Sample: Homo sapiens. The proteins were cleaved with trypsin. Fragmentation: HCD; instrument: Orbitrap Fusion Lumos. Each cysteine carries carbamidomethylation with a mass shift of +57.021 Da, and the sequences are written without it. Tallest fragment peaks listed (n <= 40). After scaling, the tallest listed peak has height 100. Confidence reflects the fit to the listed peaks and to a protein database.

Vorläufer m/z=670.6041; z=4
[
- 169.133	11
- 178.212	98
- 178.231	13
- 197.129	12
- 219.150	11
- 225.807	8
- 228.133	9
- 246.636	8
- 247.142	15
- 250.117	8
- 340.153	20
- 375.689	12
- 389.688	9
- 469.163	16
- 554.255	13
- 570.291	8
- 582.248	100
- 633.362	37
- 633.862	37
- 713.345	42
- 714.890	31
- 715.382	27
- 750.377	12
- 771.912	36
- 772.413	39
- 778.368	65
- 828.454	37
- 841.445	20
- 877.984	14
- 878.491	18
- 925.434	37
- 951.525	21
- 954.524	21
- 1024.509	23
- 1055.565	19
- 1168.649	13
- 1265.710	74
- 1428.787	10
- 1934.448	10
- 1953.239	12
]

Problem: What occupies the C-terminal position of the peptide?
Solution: Arginine, i.e. R.

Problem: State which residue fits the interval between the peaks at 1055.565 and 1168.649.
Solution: Gap: 113.084 | Match: leucine or isoleucine (L/I) | Residue mass: 113.084

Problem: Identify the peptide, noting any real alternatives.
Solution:
- HCGNIPVFVINYPLTLKPFYMR, 99%

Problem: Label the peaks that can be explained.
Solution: y(5)+ (713.345) | y(6)+ +K (841.445) | y(7)+ +L (954.524) | y(8)+ +T (1055.565) | y(9)+ +L (1168.649) | y(10)+ +P (1265.710) | y(10)++ (633.362) | y(11)+ +Y (1428.787) | y(11)++ (714.890) | y(12)++ +N (771.912) | y(13)++ +I (828.454) | y(14)++ +V (877.984) | y(15)++ +F (951.525) | b(4)+ (469.163) | b(5)+ +I (582.248) | b(6)++ +P (340.153) | b(7)+ +V (778.368) | b(7)++ (389.688) | b(8)+ +F (925.434) | b(9)+ +V (1024.509) | a(5)+ (554.255) | a(7)+ (750.377) | internal-PV-CO (169.133) | internal-PV (197.129) | internal-VF-CO (219.150) | internal-NI (228.133) | internal-VF (247.142) | y(10)++ M+1 (633.862) | y(12)++ M+1 (772.413) | y(14)++ M+1 (878.491)